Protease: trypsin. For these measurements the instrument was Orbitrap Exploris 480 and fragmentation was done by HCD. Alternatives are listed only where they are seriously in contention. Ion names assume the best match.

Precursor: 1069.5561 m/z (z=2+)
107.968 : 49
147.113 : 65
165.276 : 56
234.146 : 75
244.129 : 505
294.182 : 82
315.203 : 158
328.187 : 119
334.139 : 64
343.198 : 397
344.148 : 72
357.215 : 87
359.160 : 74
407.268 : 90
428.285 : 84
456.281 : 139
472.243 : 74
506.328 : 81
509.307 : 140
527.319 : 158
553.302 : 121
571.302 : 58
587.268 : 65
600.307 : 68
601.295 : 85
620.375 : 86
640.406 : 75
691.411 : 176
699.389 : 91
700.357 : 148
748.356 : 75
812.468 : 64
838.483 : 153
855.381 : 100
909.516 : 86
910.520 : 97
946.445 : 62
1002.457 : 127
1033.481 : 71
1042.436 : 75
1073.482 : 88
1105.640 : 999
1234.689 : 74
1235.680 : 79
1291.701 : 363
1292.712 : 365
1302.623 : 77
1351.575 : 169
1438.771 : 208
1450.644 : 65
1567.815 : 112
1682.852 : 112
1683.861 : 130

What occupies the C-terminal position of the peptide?
Lysine (K)

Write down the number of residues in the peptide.
The peptide has 20 residues.

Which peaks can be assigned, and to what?
147.113  y1
294.182  y2
407.268  y3
506.328  y4
620.375  y5
691.411  y6
838.483  y7
909.516  y8
1105.640  y10
1234.689  y11
1291.701  y12
1438.771  y13
1567.815  y14
1682.852  y15
244.129  b3
343.198  b4
456.281  b5
571.302  b6
700.357  b7
1033.481  b10
553.302  b6-H2O
315.203  a4
428.285  a5
328.187  internal VLD
334.139  internal EFG
910.520  y8 M+1
1292.712  y12 M+1
1683.861  y15 M+1

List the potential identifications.
SGVVLDEFGEPVAFANVLFK, 90%

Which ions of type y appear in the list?
y1, y2, y3, y4, y5, y6, y7, y8, y10, y11, y12, y13, y14 and y15.